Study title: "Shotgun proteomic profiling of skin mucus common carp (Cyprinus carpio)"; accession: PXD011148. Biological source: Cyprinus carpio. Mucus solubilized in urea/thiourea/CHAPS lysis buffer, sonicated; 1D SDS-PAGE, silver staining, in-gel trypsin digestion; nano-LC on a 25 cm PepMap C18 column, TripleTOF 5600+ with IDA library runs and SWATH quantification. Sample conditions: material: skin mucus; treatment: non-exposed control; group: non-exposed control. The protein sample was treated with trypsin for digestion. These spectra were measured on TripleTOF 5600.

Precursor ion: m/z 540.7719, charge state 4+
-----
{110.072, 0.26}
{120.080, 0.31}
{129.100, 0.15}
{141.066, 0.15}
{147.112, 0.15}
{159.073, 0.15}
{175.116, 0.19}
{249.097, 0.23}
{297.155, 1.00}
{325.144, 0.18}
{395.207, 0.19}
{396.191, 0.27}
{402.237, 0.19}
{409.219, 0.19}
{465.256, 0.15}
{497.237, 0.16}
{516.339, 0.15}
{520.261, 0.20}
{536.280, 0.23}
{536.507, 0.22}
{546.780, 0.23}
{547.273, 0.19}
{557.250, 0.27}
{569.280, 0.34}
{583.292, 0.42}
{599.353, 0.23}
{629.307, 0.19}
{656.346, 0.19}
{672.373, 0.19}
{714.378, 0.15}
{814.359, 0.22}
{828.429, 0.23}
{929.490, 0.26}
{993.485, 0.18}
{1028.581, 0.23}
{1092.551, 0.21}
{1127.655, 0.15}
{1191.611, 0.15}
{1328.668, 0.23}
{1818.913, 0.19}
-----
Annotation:
175.116  y(1)
993.485  y(8)
497.237  y(8)^2+
1092.551  y(9)
546.780  y(9)^2+
1191.611  y(10)
1328.668  y(11)
583.292  y(15)^3+
1818.913  y(16)
325.144  b(4)-NH3
395.207  b(5)-H2O
396.191  b(5)-NH3
814.359  b(16)-NH3^2+
536.507  parent-NH3^4+
110.072  Imm-H
120.080  Imm-F
Proposed sequence: QGGVASGFQHVVTNDM(ox)NVKR [90%]
Modified residues: oxidation on M16; Formula: C90H146N30O30S; Precursor mass error: +2.0 ppm; Cleavages seen: 7 of 19; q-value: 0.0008; Measured neutral mass: 2159.058 Da; Order taken from the database: Q1-V4, S6-Q9, T13-K19